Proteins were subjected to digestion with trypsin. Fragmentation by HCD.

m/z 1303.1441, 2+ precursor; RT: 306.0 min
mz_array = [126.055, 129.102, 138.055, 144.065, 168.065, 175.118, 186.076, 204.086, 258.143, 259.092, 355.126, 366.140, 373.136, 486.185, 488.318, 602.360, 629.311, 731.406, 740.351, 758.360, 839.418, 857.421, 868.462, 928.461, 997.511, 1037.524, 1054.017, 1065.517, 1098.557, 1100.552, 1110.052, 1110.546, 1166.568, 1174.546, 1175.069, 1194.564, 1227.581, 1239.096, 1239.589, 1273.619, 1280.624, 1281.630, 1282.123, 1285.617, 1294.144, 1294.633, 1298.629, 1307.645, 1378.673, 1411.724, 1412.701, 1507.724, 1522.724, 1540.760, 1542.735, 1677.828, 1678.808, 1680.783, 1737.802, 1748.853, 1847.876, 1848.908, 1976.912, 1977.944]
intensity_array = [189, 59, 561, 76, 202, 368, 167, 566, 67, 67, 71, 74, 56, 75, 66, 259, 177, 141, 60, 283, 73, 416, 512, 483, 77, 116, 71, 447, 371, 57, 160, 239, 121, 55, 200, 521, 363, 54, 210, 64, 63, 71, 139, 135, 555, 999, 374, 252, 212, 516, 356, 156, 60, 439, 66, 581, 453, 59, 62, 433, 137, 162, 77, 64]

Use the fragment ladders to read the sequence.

Precursor m/z 1303.1441 at 2+ works out to 2604.274 Da neutral mass.

y fragments, read from the C-terminus, starting with one water and one proton (19.018):
y1 175.118: +156.100 = R
y ion 488.318: +313.200 = unidentified residues
y ion 602.360: +114.042 = N
y ion 731.406: +129.046 = E
y ion 868.462: +137.056 = H
y ion 997.511: +129.049 = E
y ion 1098.557: +101.046 = T
y ion 1227.581: +129.024 = E
y ion 1298.629: +71.048 = A
y ion 1411.724: +113.095 = L/I
y ion 1540.760: +129.036 = E
y ion 1677.828: +137.068 = H
y ion 1748.853: +71.025 = A
Whole peptide (MH+) minus the last y ion: 856.43 = unidentified residues

b ions: N-terminus first, starting mass one proton (1.007):
b2 258.143: +257.136 = possibly A + W, or E + K, or R + T
b ion 629.311: +371.168 = unidentified residues
b ion 758.360: +129.049 = E
b ion 857.421: +99.061 = V
b ion 928.461: +71.040 = A
b ion 1065.517: +137.056 = H
b ion 1194.564: +129.047 = E
b ion 1307.645: +113.081 = L/I
b ion 1378.673: +71.028 = A
b ion 1507.724: +129.051 = E
b ion 1737.802: +230.078 = possibly E + T

Together the steps give <gap 257.136><gap 371.168>EVAHELAETEHEN<gap 313.200>R, with each open stretch written as its mass. Read L as L or I.

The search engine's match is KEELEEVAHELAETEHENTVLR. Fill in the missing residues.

257.136 Da is KE, whose residues add up to 257.138.
371.168 Da is ELE, whose residues add up to 371.169.
313.200 Da is TVL, whose residues add up to 313.200.
The whole peptide comes to 2604.267 Da, against 2604.274 measured.

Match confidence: 99%
Fragment assignments: 175.118 y_1, 488.318 y_4, 602.360 y_5, 731.406 y_6, 868.462 y_7, 997.511 y_8, 1098.557 y_9, 1227.581 y_10, 1298.629 y_11, 1411.724 y_12, 1540.760 y_13, 1677.828 y_14, 839.418 y_14 2+, 1748.853 y_15, 1110.052 y_19 2+, 1239.096 y_21 2+, 258.143 b_2, 629.311 b_5, 758.360 b_6, 857.421 b_7, 928.461 b_8, 1065.517 b_9, 1194.564 b_10, 1307.645 b_11, 1378.673 b_12, 1507.724 b_13, 1737.802 b_15, 1280.624 y_11-H2O, 1522.724 y_13-H2O, 740.351 b_6-H2O, 1037.524 a_9, 1166.568 a_10, 1294.144 precursor-H2O 2+, 1294.633 precursor-NH3 2+, 259.092 EE internal, 1110.546 y_19 2+ isotope, 1281.630 y_11-H2O isotope